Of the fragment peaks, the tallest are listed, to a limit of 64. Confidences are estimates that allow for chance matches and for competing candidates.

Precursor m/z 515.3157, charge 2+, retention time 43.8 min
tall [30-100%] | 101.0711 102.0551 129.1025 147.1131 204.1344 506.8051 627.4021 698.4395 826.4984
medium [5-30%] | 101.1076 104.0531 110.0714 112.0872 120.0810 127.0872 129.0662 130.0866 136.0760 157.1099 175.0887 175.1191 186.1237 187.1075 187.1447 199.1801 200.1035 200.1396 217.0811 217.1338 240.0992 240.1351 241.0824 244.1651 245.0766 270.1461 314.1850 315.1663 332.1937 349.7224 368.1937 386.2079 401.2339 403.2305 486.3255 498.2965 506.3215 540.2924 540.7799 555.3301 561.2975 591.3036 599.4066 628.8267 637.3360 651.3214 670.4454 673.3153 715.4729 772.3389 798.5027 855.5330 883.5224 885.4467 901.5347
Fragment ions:
y1	147.11
y2	204.13
y3	332.19
y4	403.23
b3	401.23
b5	627.40
b6	698.44
b6++	349.72
b7	826.50
b8	883.52
y1-H2O	129.10
y1-NH3	130.09
y2-H2O	186.12
y2-NH3	187.11
y3-H2O	314.19
y3-NH3	315.17
y4-NH3	386.21
a5	599.41
a6	670.45
a7	798.50
precursor-NH3++	506.81
int. AQ	200.10
immonium Q	101.07
immonium K	101.11
immonium M	104.05
immonium R-NH3	112.09
Peptide call: RMIIIAQGK
How sure: almost certain
Mods: none
Elemental formula: C45H84N14O11S
Mass error: +0.4 ppm
Bond coverage: 5 of 8
Measured neutral mass: 1028.617 Da
Termini: one end was not made by the enzyme
Order taken from the database: R1-I3

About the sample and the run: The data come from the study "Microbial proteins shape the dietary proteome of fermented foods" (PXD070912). Sample conditions: material: tempeh; extract: SDS lysate, S-Trap tryptic peptides. Digestion enzyme: trypsin. Instrument used: Orbitrap Exploris 480. Fragmentation used: HCD.